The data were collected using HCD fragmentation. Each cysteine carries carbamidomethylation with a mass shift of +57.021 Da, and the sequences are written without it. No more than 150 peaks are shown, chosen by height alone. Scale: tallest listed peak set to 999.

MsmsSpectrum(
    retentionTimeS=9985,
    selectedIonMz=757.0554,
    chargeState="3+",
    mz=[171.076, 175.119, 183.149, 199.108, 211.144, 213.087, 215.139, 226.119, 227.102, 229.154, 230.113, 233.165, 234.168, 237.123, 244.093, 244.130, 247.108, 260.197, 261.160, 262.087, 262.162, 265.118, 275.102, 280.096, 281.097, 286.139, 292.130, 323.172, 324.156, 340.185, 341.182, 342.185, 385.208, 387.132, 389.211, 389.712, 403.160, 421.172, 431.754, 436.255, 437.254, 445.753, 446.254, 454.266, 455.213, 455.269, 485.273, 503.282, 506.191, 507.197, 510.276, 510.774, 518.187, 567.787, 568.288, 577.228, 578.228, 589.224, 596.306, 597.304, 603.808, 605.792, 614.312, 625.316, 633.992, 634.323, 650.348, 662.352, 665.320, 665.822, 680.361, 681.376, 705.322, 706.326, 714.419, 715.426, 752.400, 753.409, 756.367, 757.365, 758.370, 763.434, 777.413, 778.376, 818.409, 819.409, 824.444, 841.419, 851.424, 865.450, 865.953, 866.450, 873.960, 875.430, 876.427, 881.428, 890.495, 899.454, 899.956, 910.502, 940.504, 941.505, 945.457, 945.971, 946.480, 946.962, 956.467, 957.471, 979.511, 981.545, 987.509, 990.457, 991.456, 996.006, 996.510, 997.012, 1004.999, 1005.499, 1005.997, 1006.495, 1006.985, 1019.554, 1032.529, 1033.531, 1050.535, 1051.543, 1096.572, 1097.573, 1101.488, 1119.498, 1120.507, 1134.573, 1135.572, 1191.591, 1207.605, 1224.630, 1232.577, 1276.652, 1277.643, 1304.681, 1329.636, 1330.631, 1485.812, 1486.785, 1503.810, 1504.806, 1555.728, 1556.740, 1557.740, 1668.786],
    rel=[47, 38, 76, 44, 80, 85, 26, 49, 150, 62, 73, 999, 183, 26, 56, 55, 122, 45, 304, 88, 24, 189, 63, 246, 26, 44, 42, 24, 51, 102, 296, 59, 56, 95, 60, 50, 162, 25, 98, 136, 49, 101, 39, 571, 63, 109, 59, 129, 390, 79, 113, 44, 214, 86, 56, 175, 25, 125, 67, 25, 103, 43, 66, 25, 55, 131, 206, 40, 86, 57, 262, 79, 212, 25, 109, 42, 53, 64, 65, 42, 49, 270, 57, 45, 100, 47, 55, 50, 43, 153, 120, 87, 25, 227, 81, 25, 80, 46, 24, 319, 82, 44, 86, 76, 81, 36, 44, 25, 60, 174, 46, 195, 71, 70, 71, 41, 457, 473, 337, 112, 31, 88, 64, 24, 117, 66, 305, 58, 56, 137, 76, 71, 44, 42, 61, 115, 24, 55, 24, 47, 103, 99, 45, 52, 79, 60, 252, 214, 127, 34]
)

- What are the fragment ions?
  280.096 -> y(2) +CT, 506.191 -> y(4) +PE, 577.228 -> y(5) +A, 705.322 -> y(6) +K, 818.409 -> y(7) +L, 875.430 -> y(8) +G, 990.457 -> y(9) +D, 1119.498 -> y(10) +E, 1232.577 -> y(11) +L, 1329.636 -> y(12) +P, 665.320 -> y(12)^2+, 1555.728 -> y(14) +PE, 956.467 -> y(17)^2+ +DKL, 1004.999 -> y(18)^2+ +P, 261.160 -> b(2) +LF, 714.419 -> b(6), 940.504 -> b(8) +PE, 262.087 -> y(2)-H2O, 1101.488 -> y(10)-H2O, 1019.554 -> b(9)-H2O, 873.960 -> b(16)-NH3^2+, 233.165 -> a(2), 286.139 -> internal-DGL, 324.156 -> internal-PEP, 340.185 -> internal-LPE, 341.182 -> internal-PDK, 387.132 -> internal-PEC, 454.266 -> internal-PDKL, 455.213 -> internal-PLED, 625.316 -> internal-PLEDGL, 680.361 -> internal-PDKLPE, 234.168 -> a(2) 13C, 262.162 -> b(2) 13C, 281.097 -> y(2) 13C, 342.185 -> internal-PDK 13C, 455.269 -> internal-PDKL 13C, 507.197 -> y(4) 13C, 578.228 -> y(5) 13C, 665.822 -> y(12)^2+ 13C, 706.326 -> y(6) 13C, 715.426 -> b(6) 13C, 819.409 -> y(7) 13C, 876.427 -> y(8) 13C, 941.505 -> b(8) 13C, 991.456 -> y(9) 13C, 1005.499 -> y(18)^2+ 13C, 1005.997 -> y(18)^2+ 13C2, 1006.495 -> y(18)^2+ 13C3, 1120.507 -> y(10) 13C, 1330.631 -> y(12) 13C, 1556.740 -> y(14) 13C, 1557.740 -> y(14) 13C2

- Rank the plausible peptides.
  LFPDKLPEPLEDGLKAPECT (prob. 0.99)

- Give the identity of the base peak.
  Peak m/z 233.165 -> a(2): the first 2 residues (LF), charge 1+, minus CO.

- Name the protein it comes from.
  Transcription factor 7 (TCF7, P36402), residues 94 to 113.

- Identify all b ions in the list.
  b2, b6 and b8.